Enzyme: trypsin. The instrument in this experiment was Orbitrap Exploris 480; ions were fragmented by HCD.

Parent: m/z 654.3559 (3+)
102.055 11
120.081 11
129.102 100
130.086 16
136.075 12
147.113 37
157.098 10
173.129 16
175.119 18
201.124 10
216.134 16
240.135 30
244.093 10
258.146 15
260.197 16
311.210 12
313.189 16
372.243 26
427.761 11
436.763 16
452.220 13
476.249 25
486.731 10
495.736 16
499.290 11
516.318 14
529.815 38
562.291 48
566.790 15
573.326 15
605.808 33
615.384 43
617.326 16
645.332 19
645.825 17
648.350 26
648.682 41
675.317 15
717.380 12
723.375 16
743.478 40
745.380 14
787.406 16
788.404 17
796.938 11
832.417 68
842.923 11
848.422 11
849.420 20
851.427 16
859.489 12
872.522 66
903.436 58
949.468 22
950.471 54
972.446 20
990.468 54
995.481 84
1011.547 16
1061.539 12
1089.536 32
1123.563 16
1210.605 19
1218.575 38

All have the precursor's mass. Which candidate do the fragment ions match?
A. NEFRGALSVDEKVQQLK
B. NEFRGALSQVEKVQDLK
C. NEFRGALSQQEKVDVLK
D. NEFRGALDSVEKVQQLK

Best fit: D
Looking at matched b and y ions, we get 17 for A, 7 for B, 7 for C and 22 for D.

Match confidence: 99%
Interpreted peaks:
imm(E)	102.055
imm(F)	120.081
y1-H2O	129.102
y1-NH3	130.086
y1	147.113
int(EK-H2O)	240.135
b2	244.093
int(EK)	258.146
y2	260.197
y6(2+)	372.243
y7-H2O(2+)	427.761
y7(2+)	436.763
b8(2+)	452.220
b9-H2O(2+)	486.731
b9(2+)	495.736
y4-NH3	499.290
y4	516.318
y9(2+)	529.815
y15(3+)	573.326
y5	615.384
precursor-H2O(3+)	648.350
precursor-NH3(3+)	648.682
b6	675.317
b13(2+)	723.375
y6	743.478
b14(2+)	787.406
b7	788.404
b15-NH3(2+)	842.923
b15(2+)	851.427
y15(2+)	859.489
y7	872.522
b8	903.436
b9-H2O	972.446
b9	990.468
a10	1061.539
b10	1089.536
b11	1218.575